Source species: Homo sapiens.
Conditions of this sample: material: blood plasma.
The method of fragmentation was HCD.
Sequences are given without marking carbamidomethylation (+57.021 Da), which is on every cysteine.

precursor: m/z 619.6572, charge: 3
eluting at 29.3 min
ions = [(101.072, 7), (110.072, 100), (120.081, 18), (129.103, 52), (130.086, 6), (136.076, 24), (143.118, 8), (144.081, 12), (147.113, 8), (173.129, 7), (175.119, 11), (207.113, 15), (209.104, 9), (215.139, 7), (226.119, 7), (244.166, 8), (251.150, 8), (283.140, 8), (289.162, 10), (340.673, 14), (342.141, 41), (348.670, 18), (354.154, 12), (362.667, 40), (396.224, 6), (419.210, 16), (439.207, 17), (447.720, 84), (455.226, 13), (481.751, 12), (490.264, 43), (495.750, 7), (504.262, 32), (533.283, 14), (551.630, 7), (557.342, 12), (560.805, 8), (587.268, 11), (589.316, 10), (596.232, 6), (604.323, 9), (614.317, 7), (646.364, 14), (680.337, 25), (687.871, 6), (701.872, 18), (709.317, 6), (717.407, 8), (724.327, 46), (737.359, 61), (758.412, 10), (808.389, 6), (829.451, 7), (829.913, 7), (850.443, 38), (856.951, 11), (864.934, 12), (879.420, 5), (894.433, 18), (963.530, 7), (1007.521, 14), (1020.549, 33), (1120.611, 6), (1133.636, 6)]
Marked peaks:
101.07 imm(Q)
110.07 imm(H)
209.10 internal HA
226.12 internal PQ
251.15 internal HL
283.14 y5-H2O++
340.67 y6++
342.14 y3
354.15 b6-NH3++
362.67 b6++
396.22 internal LGPQ
419.21 b7++
439.21 b8-NH3++
447.72 b8++
455.23 y4
495.75 b9-NH3++
504.26 b9++
560.81 b10++
587.27 b5
589.32 b11++
680.34 y6
701.87 b13++
724.33 b6
737.36 y7
758.41 b14++
850.44 y8
864.93 y16++
894.43 b8
963.53 y9
1007.52 b9
1020.55 y10
1120.61 b10
1133.64 y11
Hits:
1. KAEEEHLGILGPQLHAD 0.99
Theoretical neutral mass: 1855.9428 Da; Matched intensity: 66%; Protein: Ceruloplasmin (CP, P00450); Position in protein: 799-815; Taxon: Homo sapiens